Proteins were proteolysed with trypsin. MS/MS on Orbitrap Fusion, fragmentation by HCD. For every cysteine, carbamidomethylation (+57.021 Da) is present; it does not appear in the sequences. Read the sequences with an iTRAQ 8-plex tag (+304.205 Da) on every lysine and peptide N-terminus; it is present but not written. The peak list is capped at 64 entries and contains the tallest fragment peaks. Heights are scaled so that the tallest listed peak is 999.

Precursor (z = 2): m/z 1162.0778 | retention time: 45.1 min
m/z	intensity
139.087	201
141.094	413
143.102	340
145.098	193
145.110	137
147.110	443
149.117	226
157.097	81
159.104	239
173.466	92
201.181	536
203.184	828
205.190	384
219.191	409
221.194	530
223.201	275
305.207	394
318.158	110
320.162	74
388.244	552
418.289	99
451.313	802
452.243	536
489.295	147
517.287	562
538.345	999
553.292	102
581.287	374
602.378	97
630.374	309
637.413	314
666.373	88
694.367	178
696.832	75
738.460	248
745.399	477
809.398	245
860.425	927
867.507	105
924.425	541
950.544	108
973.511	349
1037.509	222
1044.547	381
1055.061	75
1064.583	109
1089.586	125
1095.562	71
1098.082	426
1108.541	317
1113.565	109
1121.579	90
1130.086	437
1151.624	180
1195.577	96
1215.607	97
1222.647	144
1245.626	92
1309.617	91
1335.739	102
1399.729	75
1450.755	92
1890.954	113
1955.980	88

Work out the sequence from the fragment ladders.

Since the precursor at m/z 1162.0778 has charge 2+, its neutral mass is 2322.141 Da.

y ions read from the C-terminal end; the starting point is water plus a proton (19.018):
y1 451.313: +432.295 = K(+304.21)
y2 538.345: +87.032 = S
y3 637.413: +99.068 = V
y4 738.460: +101.047 = T
y5 867.507: +129.047 = E
y? 1215.607: +348.100 = unidentified residues
y? 1399.729: +184.122 = a gap that could be A + L/I
Going from the last y ion to the whole peptide (MH+): 923.42 = unidentified residues

b series (read from the N-terminus; start 1.007, a proton):
b1 452.243: +451.236 = M(+15.99) with the terminal +304.21
b2 581.287: +129.044 = E
b3 694.367: +113.080 = L/I
b4 809.398: +115.031 = D
b5 924.425: +115.027 = D
b6 1037.509: +113.084 = L/I
b7 1108.541: +71.032 = A
b8 1195.577: +87.036 = S
b9 1309.617: +114.040 = N

From b 1309.617, y 867.507 and the neutral mass: 147.03 = M(+15.99)

The peptide in the match is M[Oxidation]EIDDLASNM[Oxidation]ETVSK, at 2322.154 Da by calculation. Note that the steps do not separate L from I.

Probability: 99%
Peak assignments: {"451.313": "y1 +K", "538.345": "y2 +S", "637.413": "y3 +V", "738.460": "y4 +T", "867.507": "y5 +E", "1215.607": "y8 +SNM[Oxidation]", "1399.729": "y10 +LA", "452.243": "b1 +M[Oxidation]", "581.287": "b2 +E", "694.367": "b3 +I", "809.398": "b4 +D", "924.425": "b5 +D", "1037.509": "b6 +L", "1108.541": "b7 +A", "1195.577": "b8 +S", "1309.617": "b9 +N", "950.544": "y6-CH4SO", "1064.583": "y7-CH4SO", "1222.647": "y9-CH4SO", "1335.739": "y10-CH4SO", "1450.755": "y11-CH4SO", "517.287": "b2-CH4SO", "630.374": "b3-CH4SO", "745.399": "b4-CH4SO", "860.425": "b5-CH4SO", "973.511": "b6-CH4SO", "1044.547": "b7-CH4SO", "553.292": "a2", "666.373": "a3"}